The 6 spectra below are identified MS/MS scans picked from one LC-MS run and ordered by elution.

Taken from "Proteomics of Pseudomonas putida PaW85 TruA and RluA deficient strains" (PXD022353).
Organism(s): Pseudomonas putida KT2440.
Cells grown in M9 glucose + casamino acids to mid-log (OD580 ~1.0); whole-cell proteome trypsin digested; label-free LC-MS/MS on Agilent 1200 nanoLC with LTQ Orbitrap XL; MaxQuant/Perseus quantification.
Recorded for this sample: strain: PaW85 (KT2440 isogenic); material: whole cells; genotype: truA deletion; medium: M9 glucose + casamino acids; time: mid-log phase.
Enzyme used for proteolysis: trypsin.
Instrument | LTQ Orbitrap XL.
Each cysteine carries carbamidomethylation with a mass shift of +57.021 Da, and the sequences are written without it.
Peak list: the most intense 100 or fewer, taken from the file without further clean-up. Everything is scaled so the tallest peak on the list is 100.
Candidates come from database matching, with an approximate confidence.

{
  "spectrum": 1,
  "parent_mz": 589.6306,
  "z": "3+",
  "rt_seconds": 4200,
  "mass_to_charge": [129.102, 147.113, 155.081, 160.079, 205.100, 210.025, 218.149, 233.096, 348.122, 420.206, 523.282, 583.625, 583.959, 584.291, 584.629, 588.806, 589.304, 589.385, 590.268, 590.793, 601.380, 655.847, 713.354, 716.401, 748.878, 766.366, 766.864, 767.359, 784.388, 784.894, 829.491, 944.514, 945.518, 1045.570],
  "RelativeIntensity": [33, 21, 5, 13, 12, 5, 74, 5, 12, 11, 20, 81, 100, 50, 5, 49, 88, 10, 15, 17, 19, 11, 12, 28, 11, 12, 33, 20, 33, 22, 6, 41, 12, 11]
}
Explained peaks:
mz,ion
147.11,y1 +K
218.15,y2 +A
420.21,y4 +SD
655.85,y12^2
713.35,y13^2 +D
748.88,y14^2 +A
784.39,y15^2 +A
129.10,y1-H2O
766.37,b15-H2O^2
766.86,b15-NH3^2
583.63,parent-H2O^3
583.96,parent-NH3^3
584.29,parent-NH3^3 M+1
584.63,parent-NH3^3 M+2
767.36,b15-NH3^2 M+1
784.89,y15^2 M+1
Interpretation: QAAADANRELGHLSDAK (0.90)
Probably mixed in: MTDLDLQGKR [z=2] - b2 233.10, b3 348.12, y5 601.38, y6 716.40, y7 829.49, y8 944.51

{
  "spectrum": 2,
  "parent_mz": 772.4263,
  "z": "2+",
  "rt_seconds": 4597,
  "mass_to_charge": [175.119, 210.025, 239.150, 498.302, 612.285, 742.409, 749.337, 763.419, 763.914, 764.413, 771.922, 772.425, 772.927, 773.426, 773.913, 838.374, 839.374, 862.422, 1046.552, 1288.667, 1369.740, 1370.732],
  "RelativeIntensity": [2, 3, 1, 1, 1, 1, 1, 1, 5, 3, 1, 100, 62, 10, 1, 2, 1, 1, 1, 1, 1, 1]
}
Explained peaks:
mz,ion
175.12,y1 +R
612.29,y6
749.34,y7 +H
862.42,y8 +I
1046.55,y10 +AI
1288.67,y12 +LE
498.30,b4
1369.74,b13
239.15,b2-NH3
763.42,parent-H2O^2
763.91,parent-NH3^2
772.43,parent^2
764.41,parent-NH3^2 M+1
772.93,parent^2 M+1
773.43,parent^2 M+2
1370.73,b13 M+1
Interpretation: VRLEAIIHGGGHER (0.90)

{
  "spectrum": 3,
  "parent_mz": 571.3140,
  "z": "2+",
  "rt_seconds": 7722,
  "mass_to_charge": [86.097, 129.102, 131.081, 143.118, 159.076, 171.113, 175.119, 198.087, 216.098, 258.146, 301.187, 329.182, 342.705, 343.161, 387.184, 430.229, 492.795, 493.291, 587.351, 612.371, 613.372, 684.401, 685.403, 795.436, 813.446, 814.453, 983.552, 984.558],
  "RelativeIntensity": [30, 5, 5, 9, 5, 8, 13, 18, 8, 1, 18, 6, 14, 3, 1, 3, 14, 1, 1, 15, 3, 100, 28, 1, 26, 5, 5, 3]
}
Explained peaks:
mz,ion
175.12,y1 +R
587.35,y5
684.40,y6 +P
342.71,y6^2
813.45,y7 +E
983.55,y9 +GL
159.08,b2 +AS
216.10,b3 +G
329.18,b4 +L
795.44,y7-H2O
198.09,b3-H2O
131.08,a2
301.19,a4
143.12,int. GL-CO
171.11,int. GL
258.15,int. SGL
387.18,int. SGLE
86.10,immonium L/I
685.40,y6 M+1
814.45,y7 M+1
984.56,y9 M+1
Interpretation: ASGLEPALLDR (0.99)

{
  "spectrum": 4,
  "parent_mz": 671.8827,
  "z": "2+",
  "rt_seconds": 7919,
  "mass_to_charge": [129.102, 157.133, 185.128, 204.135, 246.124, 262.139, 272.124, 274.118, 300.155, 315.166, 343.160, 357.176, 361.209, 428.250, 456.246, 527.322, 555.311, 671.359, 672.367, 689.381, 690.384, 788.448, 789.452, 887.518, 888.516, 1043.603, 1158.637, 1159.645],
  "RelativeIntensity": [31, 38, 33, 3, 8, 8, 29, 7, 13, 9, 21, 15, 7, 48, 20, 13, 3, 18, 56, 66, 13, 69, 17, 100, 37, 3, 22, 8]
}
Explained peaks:
mz,ion
262.14,y2 +DK
361.21,y3 +V
689.38,y7
788.45,y8 +V
887.52,y9 +V
1043.60,y11 +GV
1158.64,y12 +D
185.13,b2 +LA
300.16,b3 +D
357.18,b4 +G
456.25,b5 +V
555.31,b6 +V
129.10,y1-H2O
527.32,y5-H2O
157.13,a2
428.25,a5
272.12,int. DGV
315.17,int. VGSA
343.16,int. ADGV
690.38,y7 M+1
789.45,y8 M+1
888.52,y9 M+1
1159.65,y12 M+1
Interpretation: LADGVVVGSALVDK (0.99)

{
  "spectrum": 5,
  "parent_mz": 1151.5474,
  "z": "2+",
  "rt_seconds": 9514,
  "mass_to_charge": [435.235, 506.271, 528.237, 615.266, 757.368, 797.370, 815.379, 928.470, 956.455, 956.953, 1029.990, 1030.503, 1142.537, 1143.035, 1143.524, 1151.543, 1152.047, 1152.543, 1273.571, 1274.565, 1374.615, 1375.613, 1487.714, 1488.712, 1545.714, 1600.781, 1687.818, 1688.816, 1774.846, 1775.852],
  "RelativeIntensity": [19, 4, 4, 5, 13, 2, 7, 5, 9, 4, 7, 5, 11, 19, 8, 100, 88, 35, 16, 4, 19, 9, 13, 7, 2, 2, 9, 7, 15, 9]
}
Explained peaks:
mz,ion
435.24,y3 +PYR
506.27,y4 +A
757.37,y6 +NH
1273.57,y11
1374.62,y12 +T
1487.71,y13 +L
1600.78,y14 +L
1687.82,y15 +S
1774.85,y16 +S
956.46,y17^2 +H
1029.99,y18^2 +F
528.24,b4
615.27,b5 +S
815.38,b7 +SL
928.47,b8 +L
1545.71,b14
797.37,b7-H2O
1142.54,parent-H2O^2
1143.04,parent-NH3^2
1151.54,parent^2
956.95,y17^2 M+1
1152.05,parent^2 M+1
1152.54,parent^2 M+2
1274.57,y11 M+1
1375.61,y12 M+1
1488.71,y13 M+1
1688.82,y15 M+1
1775.85,y16 M+1
Interpretation: GWFHSSLLTGCAIDNHAPYR (0.99)

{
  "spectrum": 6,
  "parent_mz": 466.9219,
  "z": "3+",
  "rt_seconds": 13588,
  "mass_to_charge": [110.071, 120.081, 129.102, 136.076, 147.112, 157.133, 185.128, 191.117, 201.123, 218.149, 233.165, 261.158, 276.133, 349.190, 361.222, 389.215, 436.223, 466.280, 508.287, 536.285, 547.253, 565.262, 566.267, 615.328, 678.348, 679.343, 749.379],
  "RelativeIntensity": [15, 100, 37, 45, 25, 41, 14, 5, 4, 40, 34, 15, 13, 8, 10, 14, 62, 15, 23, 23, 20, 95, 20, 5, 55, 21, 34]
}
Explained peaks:
mz,ion
147.11,y1 +K
218.15,y2 +A
349.19,y3 +M
436.22,y4 +S
565.26,y5 +E
678.35,y6 +L
749.38,y7 +A
261.16,b2 +LF
536.29,b5 +FAG
129.10,y1-H2O
201.12,y2-NH3
547.25,y5-H2O
233.17,a2
508.29,a5
157.13,int. LA-CO
185.13,int. LA
276.13,int. FAG
389.22,int. FAGL
120.08,immonium F
566.27,y5 M+1
Interpretation: LFFAGLALESMAK as its M+1 isotope (0.90)